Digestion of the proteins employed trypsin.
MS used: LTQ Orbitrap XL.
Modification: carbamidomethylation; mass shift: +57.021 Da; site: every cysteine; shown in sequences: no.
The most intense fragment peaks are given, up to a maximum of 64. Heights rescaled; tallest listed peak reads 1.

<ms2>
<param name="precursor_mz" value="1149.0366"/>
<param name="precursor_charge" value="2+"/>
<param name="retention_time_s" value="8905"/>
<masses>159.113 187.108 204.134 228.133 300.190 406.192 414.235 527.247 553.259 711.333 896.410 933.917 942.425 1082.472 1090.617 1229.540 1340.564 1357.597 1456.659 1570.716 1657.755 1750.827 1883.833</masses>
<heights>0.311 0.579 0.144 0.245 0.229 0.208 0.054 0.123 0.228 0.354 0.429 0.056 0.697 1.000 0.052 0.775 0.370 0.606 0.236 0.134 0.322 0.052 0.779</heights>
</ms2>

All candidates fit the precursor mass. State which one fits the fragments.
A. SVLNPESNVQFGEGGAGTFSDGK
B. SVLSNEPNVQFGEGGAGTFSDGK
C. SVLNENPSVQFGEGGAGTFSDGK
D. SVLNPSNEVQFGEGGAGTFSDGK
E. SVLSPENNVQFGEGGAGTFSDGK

Which one? A, SVLNPESNVQFGEGGAGTFSDGK. Matches (b and y ions) = 16 for A, 12 for B, 14 for C, 14 for D and 12 for E.

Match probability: 99%
Interpreted peaks:
  1082.47 y12
  1883.83 y19
  1229.54 y13
  942.43 y19++
  1357.60 y14
  187.11 b2
  896.41 y10
  1340.56 y14-NH3
  711.33 y7
  1657.76 y17
  159.11 a2
  228.13 internal-LN
  1456.66 y15
  300.19 b3
  553.26 y5
  406.19 y4
  204.13 y2
  1570.72 y16
  527.25 internal-PESNV
  933.92 y19-NH3++
  414.24 b4